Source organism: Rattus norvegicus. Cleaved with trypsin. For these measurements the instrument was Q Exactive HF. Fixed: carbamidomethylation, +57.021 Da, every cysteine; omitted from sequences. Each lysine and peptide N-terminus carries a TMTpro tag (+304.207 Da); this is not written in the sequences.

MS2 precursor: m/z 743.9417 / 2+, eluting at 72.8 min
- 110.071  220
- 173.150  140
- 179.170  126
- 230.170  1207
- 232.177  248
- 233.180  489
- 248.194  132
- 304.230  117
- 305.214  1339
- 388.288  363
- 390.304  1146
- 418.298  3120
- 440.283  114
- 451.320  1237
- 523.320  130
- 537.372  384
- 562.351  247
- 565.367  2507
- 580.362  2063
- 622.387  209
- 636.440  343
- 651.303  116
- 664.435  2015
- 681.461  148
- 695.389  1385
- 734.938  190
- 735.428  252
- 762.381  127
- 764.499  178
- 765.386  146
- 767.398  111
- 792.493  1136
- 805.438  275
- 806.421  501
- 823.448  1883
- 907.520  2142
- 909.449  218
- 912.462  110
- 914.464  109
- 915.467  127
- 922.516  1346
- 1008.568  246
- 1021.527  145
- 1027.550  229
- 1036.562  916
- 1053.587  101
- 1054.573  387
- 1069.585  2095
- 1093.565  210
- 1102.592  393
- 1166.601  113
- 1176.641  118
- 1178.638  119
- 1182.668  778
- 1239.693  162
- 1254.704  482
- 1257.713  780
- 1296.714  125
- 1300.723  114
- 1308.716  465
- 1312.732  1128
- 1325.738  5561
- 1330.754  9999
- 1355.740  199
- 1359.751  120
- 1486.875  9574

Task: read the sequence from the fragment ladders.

The 2+ precursor at m/z 743.9417 corresponds to a neutral mass of 1485.869 Da.

With water plus a proton (19.018) as the starting point, the y ladder from the C-terminus reads:
y1 451.320: +432.302 = K(+304.21)
y2 580.362: +129.042 = E
y3 695.389: +115.027 = D
y4 823.448: +128.059 = Q
y5 922.516: +99.068 = V
y6 1069.585: +147.069 = F
From the final y ion to the full peptide (MH+): 417.29 = L/I with the terminal +304.21

b series, read from the N-terminus, starting from a proton (1.007):
b1 418.298: +417.291 = L/I with the terminal +304.21
b2 565.367: +147.069 = F
b3 664.435: +99.068 = V
b4 792.493: +128.058 = Q
b5 907.520: +115.027 = D
b6 1036.562: +129.042 = E
From the end of the b ladder to the whole peptide (MH+, less water): 432.30 = K(+304.21)

It matches LFVQDEK, which is 1485.869 Da by calculation. Telling L from I takes more than these masses.

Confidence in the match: near certain, 99%
Peak annotations:
  451.320 y1
  580.362 y2
  695.389 y3
  823.448 y4
  922.516 y5
  1069.585 y6
  418.298 b1
  565.367 b2
  664.435 b3
  792.493 b4
  907.520 b5
  1036.562 b6
  562.351 y2-H2O
  805.438 y4-H2O
  806.421 y4-NH3
  390.304 a1
  537.372 a2
  636.440 a3
  764.499 a4
  1008.568 a6
  734.938 prec-H2O++
  735.428 prec-NH3++
  1486.875 prec
  305.214 whole tag